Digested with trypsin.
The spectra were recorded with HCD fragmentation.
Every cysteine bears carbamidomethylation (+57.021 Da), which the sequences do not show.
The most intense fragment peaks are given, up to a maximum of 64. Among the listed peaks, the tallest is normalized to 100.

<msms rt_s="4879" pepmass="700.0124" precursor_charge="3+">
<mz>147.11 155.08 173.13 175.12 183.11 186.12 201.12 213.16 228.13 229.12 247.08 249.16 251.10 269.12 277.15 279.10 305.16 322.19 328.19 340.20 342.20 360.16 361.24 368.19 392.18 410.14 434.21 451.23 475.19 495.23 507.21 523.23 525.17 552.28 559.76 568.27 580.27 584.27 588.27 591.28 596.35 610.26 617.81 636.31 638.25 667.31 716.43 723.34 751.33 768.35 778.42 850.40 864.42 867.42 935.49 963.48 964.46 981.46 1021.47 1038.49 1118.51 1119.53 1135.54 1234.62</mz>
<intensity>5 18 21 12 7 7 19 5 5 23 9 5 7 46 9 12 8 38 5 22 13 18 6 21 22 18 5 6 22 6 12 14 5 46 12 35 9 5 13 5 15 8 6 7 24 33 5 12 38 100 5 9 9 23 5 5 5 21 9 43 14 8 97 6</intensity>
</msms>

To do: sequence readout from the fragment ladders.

A neutral mass of 2097.015 Da follows from the precursor at m/z 700.0124 with charge 3+.

y series read C-terminus first; origin at water plus a proton (19.018):
y1 175.12: +156.10 = R
y2 322.19: +147.07 = F
y3 451.23: +129.04 = E
y4 552.28: +101.05 = T
y5 667.31: +115.03 = D
y6 768.35: +101.04 = T
y7 867.42: +99.07 = V
y8 981.46: +114.04 = N
y9 1038.49: +57.03 = G
y10 1135.54: +97.05 = P
y11 1234.62: +99.08 = V
What is left from the last y ion to MH+: 863.40 = unidentified residues

b ladder (N-terminus first), start = proton (1.007):
b2 229.12: +228.11 = a gap (could be D + L/I, or E + V, or M + P, in either order)
b3 342.20: +113.08 = L/I
b5 588.27: +246.07 = a gap (could be D + M, in either order)
b6 751.33: +163.06 = Y
b7 864.42: +113.09 = L/I
b8 963.48: +99.06 = V

Together the steps give <228.11>L<246.07>YLVPGNVTDTEFR, with each open stretch written as its mass. Each L may be isoleucine.

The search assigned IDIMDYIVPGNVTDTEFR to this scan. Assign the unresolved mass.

- ID: calculated 228.111, observed 228.11
- MD: calculated 246.067, observed 246.07
Calculated mass 2097.009 Da; observed 2097.015 Da.

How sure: 0.99
Ions assigned: 155.08 = PG internal, 175.12 = y1, 201.12 = a2, 213.16 = IV internal, 229.12 = b2, 247.08 = MD internal, 249.16 = YI-CO internal, 251.10 = DY-CO internal, 269.12 = PGN internal, 277.15 = YI internal, 279.10 = DY internal, 305.16 = y2-NH3, 322.19 = y2, 342.20 = b3, 360.16 = DIM internal, 368.19 = VPGN internal, 392.18 = DYI internal, 410.14 = MDY internal, 451.23 = y3, 475.19 = DIMD internal, 523.23 = IMDY internal, 552.28 = y4, 559.76 = y10-NH3^2, 568.27 = y10^2, 584.27 = PGNVTD internal, 588.27 = b5, 617.81 = y11^2, 667.31 = y5, 723.34 = a6, 751.33 = b6, 768.35 = y6, 850.40 = y7-NH3, 864.42 = b7, 867.42 = y7, 935.49 = a8, 963.48 = b8, 981.46 = y8, 1021.47 = y9-NH3, 1038.49 = y9, 1118.51 = y10-NH3, 1135.54 = y10, 1234.62 = y11